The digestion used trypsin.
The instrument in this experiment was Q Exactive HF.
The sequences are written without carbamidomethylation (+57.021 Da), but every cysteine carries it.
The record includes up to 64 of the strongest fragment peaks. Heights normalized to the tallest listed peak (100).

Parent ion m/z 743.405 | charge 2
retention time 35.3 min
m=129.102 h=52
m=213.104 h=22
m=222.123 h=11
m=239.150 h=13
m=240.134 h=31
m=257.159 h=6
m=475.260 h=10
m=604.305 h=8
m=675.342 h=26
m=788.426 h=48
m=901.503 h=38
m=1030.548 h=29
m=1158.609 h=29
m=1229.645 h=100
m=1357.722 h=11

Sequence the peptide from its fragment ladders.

With m/z 743.405 and charge 2+, the precursor has a neutral mass of 1484.795 Da.

From the C-terminus, the y series, with water plus one proton (19.018) as its origin:
y ion 475.260: +456.242 = an unresolved gap
y ion 604.305: +129.045 = E
y ion 675.342: +71.037 = A
y ion 788.426: +113.084 = L/I
y ion 901.503: +113.077 = L/I
y ion 1030.548: +129.045 = E
y ion 1158.609: +128.061 = Q
y ion 1229.645: +71.036 = A
y ion 1357.722: +128.077 = Q
From the last y ion up to MH+: 128.08 = K

The steps fix KQAQELLAE[456.242], where a mass stands for residues that they leave open. Mass does not tell L from I, so L stands for either.

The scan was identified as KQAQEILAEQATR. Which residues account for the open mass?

QATR accounts for the 456.242 gap (calc. 456.244).
The whole peptide comes to 1484.795 Da, against 1484.795 measured.

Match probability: 99%
Fragment assignments:
  239.150 b2-H2O
  240.134 b2-NH3
  257.159 b2
  475.260 y4
  604.305 y5
  675.342 y6
  788.426 y7
  901.503 y8
  1030.548 y9
  1158.609 y10
  1229.645 y11
  1357.722 y12